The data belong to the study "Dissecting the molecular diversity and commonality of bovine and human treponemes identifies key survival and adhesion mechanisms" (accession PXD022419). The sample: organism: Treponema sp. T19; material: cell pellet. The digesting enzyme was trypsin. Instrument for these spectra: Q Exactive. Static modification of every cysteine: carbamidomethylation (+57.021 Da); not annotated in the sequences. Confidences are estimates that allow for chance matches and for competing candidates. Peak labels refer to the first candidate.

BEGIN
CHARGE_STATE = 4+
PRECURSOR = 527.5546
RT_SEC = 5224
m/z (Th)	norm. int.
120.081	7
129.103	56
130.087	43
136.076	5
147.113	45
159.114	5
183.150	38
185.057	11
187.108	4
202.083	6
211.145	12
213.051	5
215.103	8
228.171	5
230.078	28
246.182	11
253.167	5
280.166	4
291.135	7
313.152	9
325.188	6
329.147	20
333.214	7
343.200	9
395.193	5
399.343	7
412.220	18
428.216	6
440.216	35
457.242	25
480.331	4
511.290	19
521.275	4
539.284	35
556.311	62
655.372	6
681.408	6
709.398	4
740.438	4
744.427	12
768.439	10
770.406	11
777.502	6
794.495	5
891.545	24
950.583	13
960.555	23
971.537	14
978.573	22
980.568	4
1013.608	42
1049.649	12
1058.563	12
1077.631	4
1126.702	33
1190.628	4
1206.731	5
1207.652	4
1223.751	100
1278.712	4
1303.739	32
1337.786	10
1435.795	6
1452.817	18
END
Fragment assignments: y1 at 147.11, y2 at 246.18, y3 at 333.21, y7 at 744.43, y9 at 1013.61, y10 at 1126.70, y11 at 1223.75, y12 at 1337.79, y13 at 1452.82, b2 at 228.17, b3 at 343.20, b4 at 457.24, b5 at 556.31, b6 at 655.37, b7 at 770.41, y1-H2O at 129.10, y1-NH3 at 130.09, y11-NH3 at 1206.73, y13-NH3 at 1435.80, b2-NH3 at 211.15, b3-H2O at 325.19, b4-NH3 at 440.22, b5-NH3 at 539.28, internal SV-CO at 159.11, internal SV at 187.11, internal NS at 202.08, internal VD at 215.10, internal DN at 230.08, internal VDN at 329.15, internal PSLN at 412.22, internal VDNV at 428.22, internal PILR at 480.33
Rank 1: KVDNVVDNPILRPSLNSVK
Conf.: 99%
Molecular formula: C92H159N27O29 | Intensity explained: 67% | Cleavages seen: 13 of 18 | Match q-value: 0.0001 | Protein match: 4-hydroxybutyryl-CoA dehydratase/vinylacetyl-CoA-Delta-isomerase (HMPREF9195_01869, A0AA87NQI7) | Location: 26-44